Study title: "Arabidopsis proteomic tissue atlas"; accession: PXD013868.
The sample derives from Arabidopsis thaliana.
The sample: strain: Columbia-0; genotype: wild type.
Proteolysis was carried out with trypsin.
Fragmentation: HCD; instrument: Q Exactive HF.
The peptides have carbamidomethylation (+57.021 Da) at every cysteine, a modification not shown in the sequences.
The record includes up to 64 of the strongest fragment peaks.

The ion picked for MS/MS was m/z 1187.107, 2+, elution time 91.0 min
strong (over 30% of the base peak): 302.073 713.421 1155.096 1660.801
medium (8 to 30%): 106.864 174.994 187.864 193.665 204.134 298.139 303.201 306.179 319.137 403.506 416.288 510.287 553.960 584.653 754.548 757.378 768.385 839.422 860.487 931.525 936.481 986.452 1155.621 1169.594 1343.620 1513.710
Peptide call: TLTSVHEAM(+15.99)LEDVAFPAEIVGK
Match probability: 99%
PTMs: oxidation on M9
Elemental formula: C105H169N25O35S
Backbone bonds with an ion: 11 of 21
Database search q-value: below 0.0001
Ions assigned: 204.134: y2, 298.139: PAE internal, 303.201: y3, 416.288: y4, 713.421: y7, 757.378: b14²⁺, 768.385: b7, 839.422: b8, 860.487: y8, 931.525: y9, 936.481: y17²⁺, 986.452: b9, 1343.620: b12, 1513.710: b14, 1660.801: b15